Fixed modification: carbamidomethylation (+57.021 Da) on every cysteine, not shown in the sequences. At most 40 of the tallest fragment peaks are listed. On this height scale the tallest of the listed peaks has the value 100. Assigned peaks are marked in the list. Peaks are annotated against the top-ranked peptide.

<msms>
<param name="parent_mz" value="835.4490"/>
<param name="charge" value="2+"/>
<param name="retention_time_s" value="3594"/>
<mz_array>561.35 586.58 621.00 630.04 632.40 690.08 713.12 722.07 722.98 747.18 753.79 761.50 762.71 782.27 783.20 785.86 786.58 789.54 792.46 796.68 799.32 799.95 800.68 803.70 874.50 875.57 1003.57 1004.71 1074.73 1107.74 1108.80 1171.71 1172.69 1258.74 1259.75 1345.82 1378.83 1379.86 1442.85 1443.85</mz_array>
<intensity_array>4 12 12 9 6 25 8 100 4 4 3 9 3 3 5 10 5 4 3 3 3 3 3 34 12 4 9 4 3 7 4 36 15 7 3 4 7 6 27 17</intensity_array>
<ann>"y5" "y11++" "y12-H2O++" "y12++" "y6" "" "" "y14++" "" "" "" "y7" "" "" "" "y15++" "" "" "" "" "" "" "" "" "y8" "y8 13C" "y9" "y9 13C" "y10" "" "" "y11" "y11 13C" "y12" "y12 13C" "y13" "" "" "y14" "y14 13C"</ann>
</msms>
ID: VKPSSPAELEALM[Oxidation]GPK - likely, 75%; else VKPSSPAELESLMGPK - unlikely, 25%
Precursor neutral mass: 1668.883 Da

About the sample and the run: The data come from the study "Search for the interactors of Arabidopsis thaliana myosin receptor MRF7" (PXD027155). Taxonomy: Arabidopsis thaliana. Experimental condition: strain: Col-0; material: whole seedlings; genotype: overexpression of GFP-ΔMRF7 (lacking DUF593); treatment: GFP-Trap pull-down; time: 2 weeks; medium: half-strength MS agar; extract: GFP-Trap co-immunoprecipitate, in-gel trypsin digest. Proteins were digested with trypsin. Run on LTQ Orbitrap Velos, fragmented with CID. Fragment m/z values are accurate only to about 0.5.